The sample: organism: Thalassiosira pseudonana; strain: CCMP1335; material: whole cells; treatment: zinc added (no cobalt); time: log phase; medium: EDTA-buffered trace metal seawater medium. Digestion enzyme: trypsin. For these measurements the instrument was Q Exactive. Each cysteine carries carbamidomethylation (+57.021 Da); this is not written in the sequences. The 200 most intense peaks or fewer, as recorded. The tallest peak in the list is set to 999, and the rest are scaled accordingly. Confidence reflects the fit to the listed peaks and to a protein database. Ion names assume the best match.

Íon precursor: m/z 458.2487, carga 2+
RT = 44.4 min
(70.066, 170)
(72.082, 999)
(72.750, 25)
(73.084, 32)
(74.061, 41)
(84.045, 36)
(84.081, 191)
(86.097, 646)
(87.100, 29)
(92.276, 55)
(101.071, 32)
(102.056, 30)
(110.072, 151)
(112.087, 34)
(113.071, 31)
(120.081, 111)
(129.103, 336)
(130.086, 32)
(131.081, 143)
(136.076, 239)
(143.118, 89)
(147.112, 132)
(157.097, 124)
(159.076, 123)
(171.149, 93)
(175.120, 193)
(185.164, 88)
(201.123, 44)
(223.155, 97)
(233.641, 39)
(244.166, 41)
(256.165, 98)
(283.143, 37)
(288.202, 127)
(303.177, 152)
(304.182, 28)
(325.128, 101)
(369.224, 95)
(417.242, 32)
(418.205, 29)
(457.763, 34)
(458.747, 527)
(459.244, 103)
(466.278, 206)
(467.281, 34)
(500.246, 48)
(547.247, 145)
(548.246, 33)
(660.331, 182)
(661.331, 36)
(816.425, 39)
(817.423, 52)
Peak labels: {"72.082": "immonium V", "73.084": "immonium V isotope", "84.045": "immonium E-H2O", "86.097": "immonium L/I", "87.100": "immonium L/I isotope", "101.071": "immonium Q", "102.056": "immonium E", "112.087": "immonium R-NH3", "129.103": "a2", "157.097": "b2", "175.120": "y1", "256.165": "b3", "303.177": "y2", "304.182": "y2 isotope", "418.205": "y3", "547.247": "y4", "548.246": "y4 isotope", "660.331": "y5", "661.331": "y5 isotope", "816.425": "y7"}
Best hit: VGVIEDQR (99%)
Mass error: +0.8 ppm
Matched intensity: 49%
Cleavages seen: 7 of 7
Source protein: Heat shock protein (THAPSDRAFT_268500, B8BY36)
Location: 477-484